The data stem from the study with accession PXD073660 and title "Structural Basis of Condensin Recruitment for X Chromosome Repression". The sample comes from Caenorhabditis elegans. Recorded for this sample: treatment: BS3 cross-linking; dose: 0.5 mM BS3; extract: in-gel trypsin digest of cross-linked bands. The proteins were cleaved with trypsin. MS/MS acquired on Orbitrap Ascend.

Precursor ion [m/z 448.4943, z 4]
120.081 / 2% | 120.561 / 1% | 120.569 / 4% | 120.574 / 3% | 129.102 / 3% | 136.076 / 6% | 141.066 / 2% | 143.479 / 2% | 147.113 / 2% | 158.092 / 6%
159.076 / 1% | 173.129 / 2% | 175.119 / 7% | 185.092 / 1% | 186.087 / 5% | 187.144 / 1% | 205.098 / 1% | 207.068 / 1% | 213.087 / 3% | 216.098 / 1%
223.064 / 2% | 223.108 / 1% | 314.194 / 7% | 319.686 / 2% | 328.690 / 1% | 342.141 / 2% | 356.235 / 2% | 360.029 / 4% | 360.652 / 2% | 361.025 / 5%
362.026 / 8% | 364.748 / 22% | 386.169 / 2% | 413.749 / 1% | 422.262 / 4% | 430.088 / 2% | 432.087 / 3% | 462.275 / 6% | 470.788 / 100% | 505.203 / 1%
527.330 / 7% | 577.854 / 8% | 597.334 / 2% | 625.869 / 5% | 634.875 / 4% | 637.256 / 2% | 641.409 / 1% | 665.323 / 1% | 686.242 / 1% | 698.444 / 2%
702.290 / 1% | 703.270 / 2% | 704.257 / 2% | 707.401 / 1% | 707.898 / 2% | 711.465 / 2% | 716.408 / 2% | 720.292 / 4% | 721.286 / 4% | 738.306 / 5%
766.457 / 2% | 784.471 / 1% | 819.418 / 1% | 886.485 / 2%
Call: NASSYNTLPDVK(+57.02)LRR (prob. 0.70)
Precursor neutral mass: 1789.948 Da
Fragment ions: 136.08 imm. Y; 141.07 int AS-H2O; 158.09 a2; 159.08 int AS; 175.12 y1; 185.09 int PD-CO; 186.09 b2; 213.09 int PD; 216.10 int NT; 314.19 y7^3; 342.14 b4-H2O; 356.24 y5-NH3^2; 364.75 y5^2; 413.75 y6-NH3^2; 422.26 y6^2; 462.28 y7-NH3^2; 470.79 y7^2; 505.20 b5-H2O; 527.33 y8^2; 577.85 y9^2; 625.87 y10-H2O^2; 634.88 y10^2; 637.26 b6; 665.32 b12-H2O^2; 707.40 y11-H2O^2; 707.90 y11-NH3^2; 711.47 y5-NH3; 716.41 y11^2; 720.29 b7-H2O; 738.31 b7; 766.46 int PDVK(+57.02)LR